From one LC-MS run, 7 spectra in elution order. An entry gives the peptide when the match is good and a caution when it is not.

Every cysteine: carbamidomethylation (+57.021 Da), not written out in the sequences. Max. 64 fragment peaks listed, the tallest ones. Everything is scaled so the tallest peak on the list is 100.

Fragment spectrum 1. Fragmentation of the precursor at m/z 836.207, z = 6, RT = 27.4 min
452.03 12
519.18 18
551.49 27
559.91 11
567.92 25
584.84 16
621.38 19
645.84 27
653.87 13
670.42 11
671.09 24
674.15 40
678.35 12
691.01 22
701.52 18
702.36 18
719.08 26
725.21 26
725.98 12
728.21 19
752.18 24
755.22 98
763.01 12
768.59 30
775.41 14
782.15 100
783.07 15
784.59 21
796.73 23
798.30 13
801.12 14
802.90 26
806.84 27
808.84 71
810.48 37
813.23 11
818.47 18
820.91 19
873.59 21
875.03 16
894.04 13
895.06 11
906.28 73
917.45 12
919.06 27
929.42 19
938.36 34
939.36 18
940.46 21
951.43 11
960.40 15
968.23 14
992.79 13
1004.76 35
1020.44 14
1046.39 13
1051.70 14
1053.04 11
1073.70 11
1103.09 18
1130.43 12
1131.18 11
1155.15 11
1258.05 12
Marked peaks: no ion series assigned
Proposed peptide: unknown

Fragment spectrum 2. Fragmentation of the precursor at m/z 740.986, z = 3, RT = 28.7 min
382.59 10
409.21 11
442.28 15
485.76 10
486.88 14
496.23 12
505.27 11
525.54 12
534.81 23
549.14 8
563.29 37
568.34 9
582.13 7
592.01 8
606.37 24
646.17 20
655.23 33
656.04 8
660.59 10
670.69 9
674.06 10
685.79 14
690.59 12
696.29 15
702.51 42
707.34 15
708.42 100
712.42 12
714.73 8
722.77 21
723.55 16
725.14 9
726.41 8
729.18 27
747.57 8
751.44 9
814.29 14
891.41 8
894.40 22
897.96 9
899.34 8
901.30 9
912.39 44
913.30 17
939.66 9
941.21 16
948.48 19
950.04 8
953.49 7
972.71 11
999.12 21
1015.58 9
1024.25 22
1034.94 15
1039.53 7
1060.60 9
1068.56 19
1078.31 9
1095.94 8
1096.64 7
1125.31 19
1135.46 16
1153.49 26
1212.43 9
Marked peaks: 708.42 p-H3PO4^3 | 912.39 b9 | 563.29 y10^2 | 655.23 y12^2 | 1153.49 b12 | 534.81 y9^2 | 894.40 b9-H2O | 1024.25 b20^2 | 999.12 y19^2 | 948.48 y18^2 | 1068.56 y9 | 913.30 b9 13C | 1135.46 b12-H2O | 707.34 y6 | 814.29 b17-H3PO4^2 | 712.42 y13^2 | 496.23 y4 | 505.27 b10^2 | 409.21 y3 | 1212.43 y11 | 897.96 b18-H2O^2 | 549.14 b11^2 | 899.34 y18-H3PO4^2 | 950.04 y19-H3PO4^2 | 953.49 y8-H2O | 1096.64 b11
Proposed peptide: HSTPSNSSNPSGPPS(ph)PNSPHR 0.98
Mods: phosphorylation on S15
Molecular formula: C87H134N31O36P
Explained intensity: 52%
Organism: Canis lupus

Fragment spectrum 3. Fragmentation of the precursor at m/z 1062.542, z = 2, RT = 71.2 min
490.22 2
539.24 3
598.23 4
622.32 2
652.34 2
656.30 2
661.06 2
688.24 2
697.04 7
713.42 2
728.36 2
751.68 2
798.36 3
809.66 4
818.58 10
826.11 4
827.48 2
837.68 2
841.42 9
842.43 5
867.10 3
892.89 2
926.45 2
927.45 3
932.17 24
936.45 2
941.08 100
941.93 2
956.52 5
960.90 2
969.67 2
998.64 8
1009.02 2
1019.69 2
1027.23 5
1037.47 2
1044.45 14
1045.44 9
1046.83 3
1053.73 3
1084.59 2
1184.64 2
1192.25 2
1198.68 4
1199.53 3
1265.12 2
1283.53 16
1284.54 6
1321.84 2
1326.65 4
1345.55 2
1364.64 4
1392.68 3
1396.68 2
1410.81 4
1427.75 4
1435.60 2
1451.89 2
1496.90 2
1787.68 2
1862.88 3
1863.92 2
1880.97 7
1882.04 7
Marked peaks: 941.08 b16^2 | 932.17 b16-H2O^2 | 1283.53 b11 | 818.58 y14^2 | 841.42 y7 | 1880.97 b16 | 1882.04 b16 13C | 1284.54 b11 13C | 842.43 y7 13C | 956.52 y8 | 1198.68 y10 | 1410.81 y12-NH3 | 1326.65 y11 | 1427.75 y12 | 1862.88 b16-H2O | 1053.73 p-H2O^2 | 798.36 b7 | 1199.53 y10 13C | 1037.47 b9-H2O | 728.36 y6 | 1396.68 b12
Proposed peptide: (pyro)-QVYDAHTKEIDLVNRDPK 0.90
Mods: cyclisation to pyroglutamate on the N-terminus
Molecular formula: C93H146N26O31
Explained intensity: 64%
Organism: Canis lupus

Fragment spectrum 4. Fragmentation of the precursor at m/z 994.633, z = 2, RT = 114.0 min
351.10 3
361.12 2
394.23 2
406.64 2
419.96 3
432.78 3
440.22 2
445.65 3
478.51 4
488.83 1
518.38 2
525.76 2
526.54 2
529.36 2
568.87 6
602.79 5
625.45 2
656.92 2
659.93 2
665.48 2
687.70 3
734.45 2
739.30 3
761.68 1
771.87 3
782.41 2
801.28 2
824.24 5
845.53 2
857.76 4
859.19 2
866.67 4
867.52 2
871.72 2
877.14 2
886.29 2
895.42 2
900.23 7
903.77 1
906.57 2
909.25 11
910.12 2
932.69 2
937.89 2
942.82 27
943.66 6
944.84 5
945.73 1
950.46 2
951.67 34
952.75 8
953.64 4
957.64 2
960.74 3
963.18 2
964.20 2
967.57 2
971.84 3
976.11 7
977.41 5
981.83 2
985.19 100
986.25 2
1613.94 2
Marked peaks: no ion series assigned
Proposed peptide: unidentified

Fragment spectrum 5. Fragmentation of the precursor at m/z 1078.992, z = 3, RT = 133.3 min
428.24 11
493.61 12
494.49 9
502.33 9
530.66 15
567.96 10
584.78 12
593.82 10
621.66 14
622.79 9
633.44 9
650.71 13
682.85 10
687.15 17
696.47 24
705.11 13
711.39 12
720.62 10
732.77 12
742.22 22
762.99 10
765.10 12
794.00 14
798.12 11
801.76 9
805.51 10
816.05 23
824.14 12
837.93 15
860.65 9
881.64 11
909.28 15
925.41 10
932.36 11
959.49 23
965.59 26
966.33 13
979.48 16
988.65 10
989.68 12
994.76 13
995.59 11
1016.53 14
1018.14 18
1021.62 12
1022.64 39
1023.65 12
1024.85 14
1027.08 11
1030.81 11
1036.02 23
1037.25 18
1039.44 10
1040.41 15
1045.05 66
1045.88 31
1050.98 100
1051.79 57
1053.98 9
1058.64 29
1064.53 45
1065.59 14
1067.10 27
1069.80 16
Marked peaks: no ion series assigned
Proposed peptide: unknown

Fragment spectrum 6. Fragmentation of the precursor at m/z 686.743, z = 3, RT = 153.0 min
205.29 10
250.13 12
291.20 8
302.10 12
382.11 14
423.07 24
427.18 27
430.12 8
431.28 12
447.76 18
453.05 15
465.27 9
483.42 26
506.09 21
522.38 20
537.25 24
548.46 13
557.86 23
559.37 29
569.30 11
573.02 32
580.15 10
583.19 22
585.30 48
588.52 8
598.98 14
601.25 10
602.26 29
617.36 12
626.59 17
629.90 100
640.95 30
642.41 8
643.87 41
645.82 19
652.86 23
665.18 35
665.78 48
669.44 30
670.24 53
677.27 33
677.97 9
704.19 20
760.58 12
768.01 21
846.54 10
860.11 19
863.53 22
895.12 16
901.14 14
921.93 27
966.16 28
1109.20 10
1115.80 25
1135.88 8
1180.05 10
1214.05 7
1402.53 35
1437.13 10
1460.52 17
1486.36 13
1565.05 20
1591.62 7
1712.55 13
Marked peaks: no ion series assigned
Proposed peptide: no reliable match

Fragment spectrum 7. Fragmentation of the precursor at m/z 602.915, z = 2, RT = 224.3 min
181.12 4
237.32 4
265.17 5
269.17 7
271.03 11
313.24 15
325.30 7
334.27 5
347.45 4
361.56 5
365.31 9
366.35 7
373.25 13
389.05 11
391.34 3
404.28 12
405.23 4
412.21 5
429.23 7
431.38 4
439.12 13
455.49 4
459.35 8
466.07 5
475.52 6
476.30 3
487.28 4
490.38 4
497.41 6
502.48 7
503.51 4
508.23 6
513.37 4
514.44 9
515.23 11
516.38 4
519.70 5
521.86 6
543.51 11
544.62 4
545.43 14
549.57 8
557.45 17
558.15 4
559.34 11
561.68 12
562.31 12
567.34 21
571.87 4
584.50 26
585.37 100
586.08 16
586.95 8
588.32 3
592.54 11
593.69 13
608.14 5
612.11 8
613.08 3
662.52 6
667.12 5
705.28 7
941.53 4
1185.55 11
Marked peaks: no ion series assigned
Proposed peptide: unassigned

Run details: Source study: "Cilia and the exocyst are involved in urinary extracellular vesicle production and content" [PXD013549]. Taxonomy: Canis lupus familiaris. The sample: strain: MDCK; material: extracellular vesicles from conditioned medium; medium: MEM with 5% exosome-depleted FBS; extract: ultracentrifugation pellet, tryptic digest. The sample was digested using trypsin. Instrument = LTQ Orbitrap Elite. Fragment tolerance: 0.5 m/z.